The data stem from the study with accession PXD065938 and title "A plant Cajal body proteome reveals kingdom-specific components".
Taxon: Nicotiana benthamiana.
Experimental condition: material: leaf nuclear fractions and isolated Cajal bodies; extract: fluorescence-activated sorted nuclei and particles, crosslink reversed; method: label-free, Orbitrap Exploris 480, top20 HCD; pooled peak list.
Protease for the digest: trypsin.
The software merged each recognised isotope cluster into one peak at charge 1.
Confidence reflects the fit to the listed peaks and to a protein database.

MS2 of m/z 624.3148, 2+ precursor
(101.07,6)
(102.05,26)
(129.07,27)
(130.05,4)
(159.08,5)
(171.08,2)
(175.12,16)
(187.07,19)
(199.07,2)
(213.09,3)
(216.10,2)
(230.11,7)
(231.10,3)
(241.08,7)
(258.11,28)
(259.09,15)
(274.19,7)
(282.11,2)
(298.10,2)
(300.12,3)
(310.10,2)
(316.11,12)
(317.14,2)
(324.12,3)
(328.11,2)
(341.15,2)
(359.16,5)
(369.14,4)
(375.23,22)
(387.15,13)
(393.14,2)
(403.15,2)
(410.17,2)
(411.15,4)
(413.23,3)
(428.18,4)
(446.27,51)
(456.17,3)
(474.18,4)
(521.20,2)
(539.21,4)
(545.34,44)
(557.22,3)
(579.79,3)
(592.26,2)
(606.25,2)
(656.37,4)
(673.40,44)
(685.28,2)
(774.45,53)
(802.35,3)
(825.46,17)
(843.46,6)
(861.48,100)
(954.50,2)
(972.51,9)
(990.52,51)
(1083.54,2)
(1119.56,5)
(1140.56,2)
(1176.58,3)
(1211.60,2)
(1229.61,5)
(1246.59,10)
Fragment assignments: 175.12 is y1 +R, 274.19 is y2 +V, 375.23 is y3 +T, 446.27 is y4 +A, 545.34 is y5 +V, 673.40 is y6 +Q, 774.45 is y7 +T, 861.48 is y8 +S, 990.52 is y9 +E, 1119.56 is y10 +E, 1176.58 is y11 +G, 129.07 is b2 +AG, 258.11 is b3 +E, 387.15 is b4 +E, 474.18 is b5 +S, 802.35 is b8 +TQV, 656.37 is y6-NH3, 843.46 is y8-H2O, 972.51 is y9-H2O, 579.79 is y11-H2O²⁺, 369.14 is b4-H2O, 456.17 is b5-H2O, 557.22 is b6-H2O, 685.28 is b7-H2O, 101.07 is a2, 230.11 is a3, 359.16 is a4, 159.08 is GE-CO internal, 187.07 is GE internal, 231.10 is EE-CO internal, 241.08 is EE-H2O internal, 259.09 is EE internal, 298.10 is GEE-H2O internal, 316.11 is GEE internal, 317.14 is STQ internal, 403.15 is GEES internal, 102.05 is imm(E)
Peptide candidates:
1) AGEESTQVATVR (very strong, 99%)
Elemental formula: C50H86N16O21 | Matched intensity: 87% | Bond coverage: 11 of 11 | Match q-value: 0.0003 | From protein: Protein TIC 62, chloroplastic (LOC104224400, A0A1U7WAS8) | Neutral mass: 1246.615 Da | Residues the ladder does not order: none